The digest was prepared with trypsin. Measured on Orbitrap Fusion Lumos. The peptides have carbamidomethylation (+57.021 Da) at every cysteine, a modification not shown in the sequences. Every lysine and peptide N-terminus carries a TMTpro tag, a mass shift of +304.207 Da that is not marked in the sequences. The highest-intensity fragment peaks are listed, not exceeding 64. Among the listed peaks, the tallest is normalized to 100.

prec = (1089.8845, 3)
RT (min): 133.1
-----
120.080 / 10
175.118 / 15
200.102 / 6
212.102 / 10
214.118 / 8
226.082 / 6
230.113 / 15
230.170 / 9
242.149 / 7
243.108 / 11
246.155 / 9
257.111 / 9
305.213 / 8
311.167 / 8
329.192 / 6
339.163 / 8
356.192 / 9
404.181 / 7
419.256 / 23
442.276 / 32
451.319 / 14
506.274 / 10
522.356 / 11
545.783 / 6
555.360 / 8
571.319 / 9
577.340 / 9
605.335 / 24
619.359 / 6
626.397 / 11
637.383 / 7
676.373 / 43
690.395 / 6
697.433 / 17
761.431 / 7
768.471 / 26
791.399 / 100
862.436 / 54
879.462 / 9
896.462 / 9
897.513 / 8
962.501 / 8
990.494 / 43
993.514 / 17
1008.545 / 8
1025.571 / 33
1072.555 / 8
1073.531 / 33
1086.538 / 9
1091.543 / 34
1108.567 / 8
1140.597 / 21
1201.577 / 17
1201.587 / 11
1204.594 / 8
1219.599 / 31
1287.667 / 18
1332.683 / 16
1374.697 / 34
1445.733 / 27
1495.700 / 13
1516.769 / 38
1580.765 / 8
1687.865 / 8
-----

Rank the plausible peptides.
NWADAQTQIQNIAASFDQEAAAILM(ox)AR
Reliability: 0.99

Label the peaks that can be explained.
120.080 is immonium F, 175.118 is y1+, 200.102 is internal AQ, 212.102 is internal QT-H2O, 214.118 is internal AAA, 230.113 is internal QT, 242.149 is internal QI, 243.108 is internal QN, 246.155 is y2+, 305.213 is intact tag, 329.192 is y3-CH4SO+, 356.192 is internal IQN, 419.256 is b1+, 442.276 is y4-CH4SO+, 506.274 is y4+, 555.360 is y5-CH4SO+, 577.340 is a2+, 605.335 is b2+, 619.359 is y5+, 626.397 is y6-CH4SO+, 676.373 is b3+, 690.395 is y6+, 697.433 is y7-CH4SO+, 761.431 is y7+, 768.471 is y8-CH4SO+, 791.399 is b4+, 862.436 is b5+, 897.513 is y9-CH4SO+, 962.501 is a6+, 990.494 is b6+, 1025.571 is y10-CH4SO+, 1073.531 is b7-H2O+, 1091.543 is b7+, 1140.597 is y11-CH4SO+, 1201.587 is b8-H2O+, 1204.594 is y11+, 1219.599 is b8+, 1287.667 is y12-CH4SO+, 1332.683 is b9+, 1374.697 is y13-CH4SO+, 1445.733 is y14-CH4SO+, 1516.769 is y15-CH4SO+, 1580.765 is y15+, 1687.865 is b12+